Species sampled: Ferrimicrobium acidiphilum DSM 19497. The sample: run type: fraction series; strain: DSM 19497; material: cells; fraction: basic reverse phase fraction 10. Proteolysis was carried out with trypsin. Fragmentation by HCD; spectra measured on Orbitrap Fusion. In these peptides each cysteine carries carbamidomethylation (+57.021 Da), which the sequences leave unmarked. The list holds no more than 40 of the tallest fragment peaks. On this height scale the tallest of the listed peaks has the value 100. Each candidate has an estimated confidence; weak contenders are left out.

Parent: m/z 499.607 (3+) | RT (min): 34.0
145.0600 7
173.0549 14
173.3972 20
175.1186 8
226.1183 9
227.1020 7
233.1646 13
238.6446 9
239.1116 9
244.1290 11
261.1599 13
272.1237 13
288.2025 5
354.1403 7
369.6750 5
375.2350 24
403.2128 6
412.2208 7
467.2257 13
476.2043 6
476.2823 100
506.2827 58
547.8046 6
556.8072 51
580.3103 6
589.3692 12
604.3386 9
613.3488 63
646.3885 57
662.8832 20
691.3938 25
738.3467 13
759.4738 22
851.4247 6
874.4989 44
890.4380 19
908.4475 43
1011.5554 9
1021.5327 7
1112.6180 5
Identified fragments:
175.1186,y1
288.2025,y2
375.2350,y3
476.2823,y4
238.6446,y4++
589.3692,y5
646.3885,y6
759.4738,y7
874.4989,y8
1011.5554,y9
506.2827,y9++
556.8072,y10++
613.3488,y11++
662.8832,y12++
691.3938,y13++
173.0549,b2
272.1237,b3
738.3467,b7
369.6750,b7++
851.4247,b8
908.4475,b9
1021.5327,b10
547.8046,y10-H2O++
604.3386,y11-H2O++
890.4380,b9-H2O
145.0600,a2
244.1290,a3
239.1116,int TH
354.1403,int THD
467.2257,int LTHD
Call: N(+0.98)GVLTHDLGITSLR
Reliability: very strong
Elemental formula: C64H109N19O22
Intensity explained: 88%
Bonds covered: 13 of 13
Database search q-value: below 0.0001
Protein: Putative aliphatic sulfonates transport permease protein SsuC (ssuC, A0A0D8FUH1)
Residues: 73-86